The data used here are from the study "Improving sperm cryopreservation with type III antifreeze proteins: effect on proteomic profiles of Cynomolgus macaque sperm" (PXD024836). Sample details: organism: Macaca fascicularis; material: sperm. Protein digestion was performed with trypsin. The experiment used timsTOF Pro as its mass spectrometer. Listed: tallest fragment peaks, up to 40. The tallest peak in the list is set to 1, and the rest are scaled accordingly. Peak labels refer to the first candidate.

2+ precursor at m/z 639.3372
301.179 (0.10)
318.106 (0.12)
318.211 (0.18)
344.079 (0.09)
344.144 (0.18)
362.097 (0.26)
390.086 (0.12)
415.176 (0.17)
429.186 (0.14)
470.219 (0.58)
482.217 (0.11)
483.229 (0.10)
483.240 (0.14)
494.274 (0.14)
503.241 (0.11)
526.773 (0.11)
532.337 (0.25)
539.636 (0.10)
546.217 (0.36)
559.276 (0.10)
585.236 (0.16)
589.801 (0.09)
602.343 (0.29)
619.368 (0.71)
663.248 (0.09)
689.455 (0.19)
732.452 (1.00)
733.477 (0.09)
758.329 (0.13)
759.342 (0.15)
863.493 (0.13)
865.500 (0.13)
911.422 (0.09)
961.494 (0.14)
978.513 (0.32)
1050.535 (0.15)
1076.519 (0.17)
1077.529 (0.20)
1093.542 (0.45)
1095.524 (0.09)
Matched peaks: y6+ (732.452), y5+ (619.368), y9+ (1093.542), b5+ (546.217), y8+ (978.513), y5-NH3+ (602.343), int(DDM) (362.097), y4+ (532.337), y9-NH3+ 13C (1077.529), y2+ (318.211), y9-NH3+ (1076.519), b4+ (415.176), y8-NH3+ (961.494), y7+ (863.493), y2-NH3+ (301.179)
Best candidate: ALDDMISTLK(carb)K
Confidence: likely
Lower-ranked matches: ALDDMISTLKK(carb), long shot